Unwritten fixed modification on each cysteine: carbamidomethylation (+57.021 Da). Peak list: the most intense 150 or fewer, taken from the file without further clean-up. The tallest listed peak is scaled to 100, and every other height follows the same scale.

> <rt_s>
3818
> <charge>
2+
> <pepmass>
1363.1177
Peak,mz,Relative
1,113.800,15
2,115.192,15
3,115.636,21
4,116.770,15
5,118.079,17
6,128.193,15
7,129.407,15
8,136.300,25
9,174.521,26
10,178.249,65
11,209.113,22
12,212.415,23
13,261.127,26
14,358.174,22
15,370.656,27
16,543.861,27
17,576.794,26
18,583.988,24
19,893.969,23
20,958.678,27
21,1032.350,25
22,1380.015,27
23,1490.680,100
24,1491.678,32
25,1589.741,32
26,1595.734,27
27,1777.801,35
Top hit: M(+15.99)LVCAEDLGMVPDCVAWVMDELR [60%]; alternatively anything else [40%]
Precursor neutral mass: 2724.221 Da
Annotated peaks: 1490.680 = y12, 1777.801 = y15, 1589.741 = y13, 1491.678 = y12 iso1, 261.127 = b2

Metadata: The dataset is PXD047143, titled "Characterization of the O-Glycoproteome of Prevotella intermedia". Sample organism: Prevotella intermedia ATCC 25611 = DSM 20706. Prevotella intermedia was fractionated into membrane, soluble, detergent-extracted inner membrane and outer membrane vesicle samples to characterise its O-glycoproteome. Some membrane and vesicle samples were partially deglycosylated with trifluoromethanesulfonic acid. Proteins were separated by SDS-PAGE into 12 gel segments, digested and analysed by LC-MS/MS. The sample: strain: ATCC 25611. Digestion: trypsin. Analysis was carried out on Orbitrap Fusion Lumos.